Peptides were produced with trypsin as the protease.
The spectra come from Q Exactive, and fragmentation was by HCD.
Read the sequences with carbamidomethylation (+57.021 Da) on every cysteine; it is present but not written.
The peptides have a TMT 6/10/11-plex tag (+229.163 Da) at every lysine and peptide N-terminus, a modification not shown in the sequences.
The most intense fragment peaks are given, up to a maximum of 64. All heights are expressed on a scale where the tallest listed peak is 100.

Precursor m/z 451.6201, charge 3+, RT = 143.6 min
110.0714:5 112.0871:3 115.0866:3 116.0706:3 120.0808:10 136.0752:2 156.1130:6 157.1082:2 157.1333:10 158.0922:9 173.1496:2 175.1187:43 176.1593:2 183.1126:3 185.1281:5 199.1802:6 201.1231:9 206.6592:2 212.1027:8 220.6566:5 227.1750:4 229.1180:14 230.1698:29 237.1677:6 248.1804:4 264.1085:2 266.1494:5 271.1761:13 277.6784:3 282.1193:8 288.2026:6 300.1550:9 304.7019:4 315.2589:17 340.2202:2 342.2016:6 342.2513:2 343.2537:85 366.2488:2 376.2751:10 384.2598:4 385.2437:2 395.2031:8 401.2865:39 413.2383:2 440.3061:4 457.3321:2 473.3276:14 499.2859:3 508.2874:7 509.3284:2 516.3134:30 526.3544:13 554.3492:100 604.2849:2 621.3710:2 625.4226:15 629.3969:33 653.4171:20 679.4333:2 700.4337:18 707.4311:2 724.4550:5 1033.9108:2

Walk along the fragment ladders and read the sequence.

For the precursor at m/z 451.6201 in charge state 3+, the neutral mass is 1351.838 Da.

y series, C-terminal residue first, counted from water plus a proton (19.018):
y1 175.1187: +156.1009 = R
y2 288.2026: +113.0839 = L/I
y3 401.2865: +113.0839 = L/I
y4 516.3134: +115.0269 = D
y5 629.3969: +113.0835 = L/I
y6 700.4337: +71.0368 = A
Mass difference, last y ion to MH+: 652.41 = an unassigned stretch

b series, N-terminal end first, starting from the mass of a proton (1.007):
b1 343.2537: +342.2464 = L/I with the terminal +229.16
b2 440.3061: +97.0524 = P
b3 554.3492: +114.0431 = N
b4 653.4171: +99.0679 = V
b5 724.4550: +71.0379 = A

The match is the peptide LPNVALDLLR. Its calculated mass is 1351.839 Da. The ladders do not distinguish L from I.

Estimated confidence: 99%
Peak annotations: [(175.1187, "y1"), (288.2026, "y2"), (401.2865, "y3"), (516.3134, "y4"), (629.3969, "y5"), (700.4337, "y6"), (343.2537, "b1"), (440.3061, "b2"), (554.3492, "b3"), (653.4171, "b4"), (724.4550, "b5"), (157.1082, "y1-H2O"), (158.0922, "y1-NH3"), (271.1761, "y2-NH3"), (384.2598, "y3-NH3"), (499.2859, "y4-NH3"), (707.4311, "b5-NH3"), (315.2589, "a1"), (526.3544, "a3"), (625.4226, "a4"), (157.1333, "AL-CO internal"), (185.1281, "AL internal"), (199.1802, "LL-CO internal"), (201.1231, "LD-CO internal"), (212.1027, "PN internal"), (227.1750, "LL internal"), (229.1180, "LD internal"), (300.1550, "ALD internal"), (342.2016, "LDL internal"), (413.2383, "ALDL internal"), (112.0871, "imm R-NH3"), (230.1698, "tag ion")]